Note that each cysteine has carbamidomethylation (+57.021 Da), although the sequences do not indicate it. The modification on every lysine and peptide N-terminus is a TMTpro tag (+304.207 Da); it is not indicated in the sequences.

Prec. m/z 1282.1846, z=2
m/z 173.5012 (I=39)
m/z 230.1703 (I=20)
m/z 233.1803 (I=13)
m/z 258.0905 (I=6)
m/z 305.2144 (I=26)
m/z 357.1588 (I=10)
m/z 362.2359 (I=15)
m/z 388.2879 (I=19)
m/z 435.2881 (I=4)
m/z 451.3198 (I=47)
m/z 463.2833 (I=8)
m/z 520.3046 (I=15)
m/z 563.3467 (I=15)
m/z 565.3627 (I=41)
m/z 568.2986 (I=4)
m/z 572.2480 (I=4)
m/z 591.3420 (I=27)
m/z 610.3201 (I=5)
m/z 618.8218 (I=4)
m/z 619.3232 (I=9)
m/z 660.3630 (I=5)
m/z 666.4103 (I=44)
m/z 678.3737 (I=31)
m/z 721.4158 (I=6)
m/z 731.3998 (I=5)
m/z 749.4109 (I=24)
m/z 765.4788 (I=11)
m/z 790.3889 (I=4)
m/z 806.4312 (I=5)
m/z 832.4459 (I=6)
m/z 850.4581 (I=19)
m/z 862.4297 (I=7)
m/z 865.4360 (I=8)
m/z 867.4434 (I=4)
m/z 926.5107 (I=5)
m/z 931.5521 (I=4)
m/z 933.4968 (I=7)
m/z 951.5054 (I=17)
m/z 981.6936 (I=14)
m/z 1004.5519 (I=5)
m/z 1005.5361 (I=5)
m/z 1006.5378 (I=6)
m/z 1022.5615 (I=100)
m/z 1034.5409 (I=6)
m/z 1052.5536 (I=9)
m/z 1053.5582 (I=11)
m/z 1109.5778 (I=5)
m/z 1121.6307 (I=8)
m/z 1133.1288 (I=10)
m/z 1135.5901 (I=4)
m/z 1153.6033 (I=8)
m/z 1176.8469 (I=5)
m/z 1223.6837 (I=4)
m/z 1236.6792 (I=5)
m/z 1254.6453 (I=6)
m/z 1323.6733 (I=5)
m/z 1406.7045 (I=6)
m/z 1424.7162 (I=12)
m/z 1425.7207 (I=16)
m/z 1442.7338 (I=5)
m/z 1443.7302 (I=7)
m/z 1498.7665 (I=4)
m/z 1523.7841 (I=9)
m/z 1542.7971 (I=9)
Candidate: GTGASATTTTTSTVPCVTNK [0.99]
Mods: only the fixed ones; Molecular formula: C94[13C]14H185N25[15N]4O39S; Calculated mass: 2562.3456 Da; Mass error: +3.5 ppm; Intensity explained: 74%; Bonds covered: 17 of 19; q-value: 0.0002; Source protein: Poly(rC) binding protein 2 (Pcbp2, A0A8I6AP00)
Ions assigned: 451.3198 [y1], 565.3627 [y2], 666.4103 [y3], 765.4788 [y4], 1022.5615 [y6], 1121.6307 [y7], 362.2359 [b1], 463.2833 [b2], 520.3046 [b3], 591.3420 [b4], 678.3737 [b5], 749.4109 [b6], 850.4581 [b7], 951.5054 [b8], 1052.5536 [b9], 1153.6033 [b10], 1254.6453 [b11], 1442.7338 [b13], 1004.5519 [y6-H2O], 1005.5361 [y6-NH3], 660.3630 [b5-H2O], 731.3998 [b6-H2O], 832.4459 [b7-H2O], 933.4968 [b8-H2O], 1034.5409 [b9-H2O], 1135.5901 [b10-H2O], 1323.6733 [b12-H2O], 1424.7162 [b13-H2O], 1523.7841 [b14-H2O], 435.2881 [a2], 563.3467 [a4], 721.4158 [a6], 258.0905 [internal-PC], 357.1588 [internal-VPC], 572.2480 [internal-PCVTN], 305.2144 [intact tag], 1006.5378 [y6-NH3 isotope], 1053.5582 [b9 isotope], 1425.7207 [b13-H2O isotope], 1443.7302 [b13 isotope]

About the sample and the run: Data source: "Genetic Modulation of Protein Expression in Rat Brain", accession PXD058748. Organism(s): Rattus norvegicus. Experimental condition: material: whole brain. Protease for the digest: trypsin. Spectra were recorded on Orbitrap Fusion using HCD fragmentation.